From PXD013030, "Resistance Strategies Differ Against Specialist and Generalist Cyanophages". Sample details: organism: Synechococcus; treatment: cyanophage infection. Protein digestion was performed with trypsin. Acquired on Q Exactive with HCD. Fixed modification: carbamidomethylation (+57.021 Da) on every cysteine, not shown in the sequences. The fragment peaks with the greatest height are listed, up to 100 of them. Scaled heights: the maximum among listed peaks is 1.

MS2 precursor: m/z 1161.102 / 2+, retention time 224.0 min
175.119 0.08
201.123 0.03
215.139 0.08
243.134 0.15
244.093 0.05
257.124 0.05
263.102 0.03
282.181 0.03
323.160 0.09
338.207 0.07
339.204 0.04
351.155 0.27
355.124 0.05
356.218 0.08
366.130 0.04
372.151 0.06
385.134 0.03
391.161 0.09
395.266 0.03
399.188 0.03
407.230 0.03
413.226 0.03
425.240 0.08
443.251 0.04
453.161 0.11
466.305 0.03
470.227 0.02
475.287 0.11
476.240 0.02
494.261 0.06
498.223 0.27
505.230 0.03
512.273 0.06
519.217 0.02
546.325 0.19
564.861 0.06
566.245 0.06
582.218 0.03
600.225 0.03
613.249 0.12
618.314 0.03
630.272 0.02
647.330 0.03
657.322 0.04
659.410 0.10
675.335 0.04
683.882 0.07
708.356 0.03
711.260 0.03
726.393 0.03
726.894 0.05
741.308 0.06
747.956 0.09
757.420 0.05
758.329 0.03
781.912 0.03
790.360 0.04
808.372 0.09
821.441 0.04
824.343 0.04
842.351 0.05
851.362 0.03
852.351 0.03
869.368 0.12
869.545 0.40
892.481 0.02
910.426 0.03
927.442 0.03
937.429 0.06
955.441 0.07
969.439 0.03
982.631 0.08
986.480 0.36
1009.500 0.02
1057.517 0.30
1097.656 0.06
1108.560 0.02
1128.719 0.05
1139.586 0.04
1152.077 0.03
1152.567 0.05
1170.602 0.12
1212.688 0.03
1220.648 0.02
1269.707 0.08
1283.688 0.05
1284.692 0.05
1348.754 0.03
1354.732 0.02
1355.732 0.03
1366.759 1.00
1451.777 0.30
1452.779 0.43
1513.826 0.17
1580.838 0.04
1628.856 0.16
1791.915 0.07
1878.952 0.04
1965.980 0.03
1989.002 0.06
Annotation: no assignments
Candidate: unassigned